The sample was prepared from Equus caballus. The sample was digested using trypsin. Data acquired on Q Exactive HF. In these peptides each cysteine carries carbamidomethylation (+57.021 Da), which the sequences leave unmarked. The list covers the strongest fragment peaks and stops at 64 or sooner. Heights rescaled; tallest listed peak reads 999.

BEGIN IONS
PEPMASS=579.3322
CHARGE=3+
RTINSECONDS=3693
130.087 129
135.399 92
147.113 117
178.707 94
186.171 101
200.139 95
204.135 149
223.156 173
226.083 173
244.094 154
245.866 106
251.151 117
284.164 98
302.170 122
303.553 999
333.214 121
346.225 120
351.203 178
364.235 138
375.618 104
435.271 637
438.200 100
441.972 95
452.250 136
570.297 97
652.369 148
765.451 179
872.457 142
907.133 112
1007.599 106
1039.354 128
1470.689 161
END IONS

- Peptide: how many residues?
  Length: 16 residues.

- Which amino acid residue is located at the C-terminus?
  The residue is lysine (K).

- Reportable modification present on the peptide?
  Negative.

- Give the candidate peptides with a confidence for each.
  HIIAPPDQVISLTFGK
P(correct): 99%
Alternative assignments: none

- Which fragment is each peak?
  130.087 is y1-NH3 | 147.113 is y1 | 204.135 is y2 | 223.156 is a2 | 244.094 is internal DQ | 251.151 is b2 | 302.170 is internal SLT | 346.225 is b3-H2O | 351.203 is y3 | 364.235 is b3 | 435.271 is b4 | 438.200 is internal PPDQ | 452.250 is y4 | 652.369 is y6 | 765.451 is y7 | 872.457 is b8

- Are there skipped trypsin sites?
  None.

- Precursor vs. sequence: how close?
  Error in ppm: +4.6 (calculated m/z 579.3296).